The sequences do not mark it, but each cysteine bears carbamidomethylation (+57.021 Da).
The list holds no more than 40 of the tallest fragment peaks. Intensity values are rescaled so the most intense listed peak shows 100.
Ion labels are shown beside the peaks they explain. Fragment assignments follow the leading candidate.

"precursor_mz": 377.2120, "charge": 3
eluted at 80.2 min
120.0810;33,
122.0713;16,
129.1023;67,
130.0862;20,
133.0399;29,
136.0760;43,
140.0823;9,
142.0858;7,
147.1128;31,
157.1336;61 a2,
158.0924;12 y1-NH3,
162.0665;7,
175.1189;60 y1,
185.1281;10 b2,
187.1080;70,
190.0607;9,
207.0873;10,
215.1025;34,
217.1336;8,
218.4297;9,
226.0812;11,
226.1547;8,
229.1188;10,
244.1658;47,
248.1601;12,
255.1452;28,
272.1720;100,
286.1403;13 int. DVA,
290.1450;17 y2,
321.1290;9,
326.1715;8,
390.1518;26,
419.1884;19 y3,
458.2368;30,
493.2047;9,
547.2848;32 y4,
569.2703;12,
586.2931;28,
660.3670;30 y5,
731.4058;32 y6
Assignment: ALDVALKEDR - high
Mods: none
Molecular formula: C48H84N14O17
Theoretical neutral mass: 1128.6139 Da
Precursor error: +0.3 ppm
Explained intensity: 28%
Source protein: Protein transport protein sec31 (sec31, Q4X0M4)
Location: 569-578
Species: Aspergillus fumigatus

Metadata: Organism: Aspergillus fumigatus CEA10. Sample details: strain: CEA10; extract: SDS buffer extract. enzyme=trypsin. Analysis was carried out on Q Exactive HF.